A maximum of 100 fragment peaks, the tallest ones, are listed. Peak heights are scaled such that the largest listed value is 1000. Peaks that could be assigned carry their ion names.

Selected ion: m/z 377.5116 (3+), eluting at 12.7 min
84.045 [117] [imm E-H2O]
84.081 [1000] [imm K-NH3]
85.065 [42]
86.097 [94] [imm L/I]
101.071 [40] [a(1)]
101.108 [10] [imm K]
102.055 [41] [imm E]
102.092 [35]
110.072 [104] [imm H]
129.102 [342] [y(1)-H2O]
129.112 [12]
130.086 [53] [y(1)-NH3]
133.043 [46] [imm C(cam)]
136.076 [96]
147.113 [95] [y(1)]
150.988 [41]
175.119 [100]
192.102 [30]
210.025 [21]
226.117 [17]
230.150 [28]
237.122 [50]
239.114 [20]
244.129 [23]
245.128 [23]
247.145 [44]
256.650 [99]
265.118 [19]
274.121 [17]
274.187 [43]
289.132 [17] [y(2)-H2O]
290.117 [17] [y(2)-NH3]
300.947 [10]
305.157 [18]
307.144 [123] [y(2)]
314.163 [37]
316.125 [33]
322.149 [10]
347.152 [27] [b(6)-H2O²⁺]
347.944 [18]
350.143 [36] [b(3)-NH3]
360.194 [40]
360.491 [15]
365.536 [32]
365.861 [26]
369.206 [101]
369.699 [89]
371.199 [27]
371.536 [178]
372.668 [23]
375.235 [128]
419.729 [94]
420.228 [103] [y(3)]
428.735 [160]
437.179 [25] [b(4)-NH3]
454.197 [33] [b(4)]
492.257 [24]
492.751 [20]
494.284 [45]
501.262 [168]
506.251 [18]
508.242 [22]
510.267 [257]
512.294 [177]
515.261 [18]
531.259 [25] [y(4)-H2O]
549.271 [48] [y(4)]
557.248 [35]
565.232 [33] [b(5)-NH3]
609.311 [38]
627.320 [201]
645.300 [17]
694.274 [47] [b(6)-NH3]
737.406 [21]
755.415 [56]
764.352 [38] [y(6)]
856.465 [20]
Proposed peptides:
  QTHSQELC(+57.02)K: 99%
Elemental formula: C45H75N15O17S
Calculated monoisotopic mass: 1129.5186 Da
Error: -5.0 ppm
Cleavages seen: 6 of 8
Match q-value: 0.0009
Source protein: Kinesin-like protein KIF11 (KIF11, P52732)

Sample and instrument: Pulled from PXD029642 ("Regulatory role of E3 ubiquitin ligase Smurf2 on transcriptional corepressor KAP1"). Biological source: Homo sapiens. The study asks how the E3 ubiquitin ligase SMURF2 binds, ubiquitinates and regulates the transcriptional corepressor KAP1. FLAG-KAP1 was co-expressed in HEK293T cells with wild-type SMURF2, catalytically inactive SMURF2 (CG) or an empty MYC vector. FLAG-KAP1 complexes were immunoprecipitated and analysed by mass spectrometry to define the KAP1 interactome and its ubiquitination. Sample details: strain: HEK293T; material: cells; genotype: FLAG-KAP1 overexpression. Peptides were produced with trypsin as the protease. The instrument was Q Exactive, and the fragmentation method was HCD.